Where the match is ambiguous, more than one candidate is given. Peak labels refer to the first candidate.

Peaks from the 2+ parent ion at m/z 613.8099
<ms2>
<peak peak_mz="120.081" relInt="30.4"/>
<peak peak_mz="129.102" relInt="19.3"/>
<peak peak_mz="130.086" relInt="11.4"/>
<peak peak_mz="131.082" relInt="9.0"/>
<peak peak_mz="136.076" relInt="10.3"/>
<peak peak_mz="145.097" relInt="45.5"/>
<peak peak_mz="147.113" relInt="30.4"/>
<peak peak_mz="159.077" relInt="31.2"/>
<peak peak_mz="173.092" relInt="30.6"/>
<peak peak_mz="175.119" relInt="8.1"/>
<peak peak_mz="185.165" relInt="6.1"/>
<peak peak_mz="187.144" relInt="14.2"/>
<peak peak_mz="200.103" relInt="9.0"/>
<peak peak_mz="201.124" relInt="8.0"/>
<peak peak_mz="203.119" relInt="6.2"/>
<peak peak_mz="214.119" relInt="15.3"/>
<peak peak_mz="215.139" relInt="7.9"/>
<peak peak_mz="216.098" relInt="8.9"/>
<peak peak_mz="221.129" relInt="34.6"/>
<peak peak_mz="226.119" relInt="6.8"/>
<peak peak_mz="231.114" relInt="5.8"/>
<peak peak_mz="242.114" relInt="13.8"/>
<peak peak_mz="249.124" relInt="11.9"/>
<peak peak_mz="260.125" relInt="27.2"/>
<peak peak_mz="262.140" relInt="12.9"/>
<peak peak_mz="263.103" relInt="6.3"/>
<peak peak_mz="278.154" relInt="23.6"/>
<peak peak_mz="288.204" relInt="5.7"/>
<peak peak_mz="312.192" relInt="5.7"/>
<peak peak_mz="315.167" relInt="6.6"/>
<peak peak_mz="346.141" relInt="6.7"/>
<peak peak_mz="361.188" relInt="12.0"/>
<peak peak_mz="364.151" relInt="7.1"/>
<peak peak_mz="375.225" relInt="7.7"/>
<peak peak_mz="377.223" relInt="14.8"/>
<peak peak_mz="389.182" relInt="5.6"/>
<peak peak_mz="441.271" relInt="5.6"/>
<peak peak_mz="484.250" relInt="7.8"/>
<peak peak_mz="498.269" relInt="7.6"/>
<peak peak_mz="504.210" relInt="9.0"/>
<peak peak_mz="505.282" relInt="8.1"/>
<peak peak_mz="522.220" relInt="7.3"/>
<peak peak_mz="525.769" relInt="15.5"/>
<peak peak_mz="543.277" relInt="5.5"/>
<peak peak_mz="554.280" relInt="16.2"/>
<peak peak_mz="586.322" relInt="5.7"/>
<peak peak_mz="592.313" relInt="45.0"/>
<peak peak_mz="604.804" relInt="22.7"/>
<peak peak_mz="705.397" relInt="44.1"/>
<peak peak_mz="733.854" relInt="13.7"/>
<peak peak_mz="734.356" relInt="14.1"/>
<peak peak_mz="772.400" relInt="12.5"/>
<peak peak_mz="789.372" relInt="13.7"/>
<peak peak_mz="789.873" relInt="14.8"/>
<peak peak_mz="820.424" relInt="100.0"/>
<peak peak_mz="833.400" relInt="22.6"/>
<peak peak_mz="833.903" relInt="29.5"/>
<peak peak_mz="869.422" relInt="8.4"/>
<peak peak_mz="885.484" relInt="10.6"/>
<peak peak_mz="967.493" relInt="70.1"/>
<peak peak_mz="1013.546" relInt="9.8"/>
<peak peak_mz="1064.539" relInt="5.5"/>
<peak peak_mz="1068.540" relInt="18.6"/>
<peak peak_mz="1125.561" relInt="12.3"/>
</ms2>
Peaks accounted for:
120.081 → imm. F
129.102 → y(1)-H2O
130.086 → y(1)-NH3
131.082 → a(2)
147.113 → y(1)
159.077 → b(2)
201.124 → internal-LS
216.098 → internal-SQ
221.129 → internal-TF-CO
231.114 → internal-TF-H2O
242.114 → b(3)-H2O
249.124 → internal-TF
260.125 → b(3)
263.103 → internal-FD
278.154 → y(2)
315.167 → internal-SQV
346.141 → internal-TFD-H2O
364.151 → internal-TFD
377.223 → y(3)
389.182 → b(4)-H2O
484.250 → y(8)++
504.210 → b(5)-H2O
505.282 → y(4)
522.220 → b(5)
525.769 → y(9)-H2O++
554.280 → y(10)-H2O++
592.313 → y(5)
604.804 → parent-H2O++
705.397 → y(6)
820.424 → y(7)
967.493 → y(8)
1068.540 → y(9)
1125.561 → y(10)
Putative IDs:
1) TGTFDLSQVMK | 99%
Modifications: none
Calculated mass: 1225.6013 Da
Precursor mass error: +3.2 ppm
Bonds covered: 10 of 10
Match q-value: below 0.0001
Order taken from the database: none

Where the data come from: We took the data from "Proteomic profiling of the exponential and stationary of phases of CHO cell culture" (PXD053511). The sample comes from Cricetulus griseus. The sample: strain: CHO-K1GS (non-antibody producing); material: cell pellet; medium: CD FortiCHO with 4 mM L-glutamine; treatment: cycloheximide before harvest; dose: 100 µg/ml for 5 min; time: 96 h (exponential phase). For digestion, trypsin was used. MS instrument: Orbitrap Eclipse | fragmentation: HCD.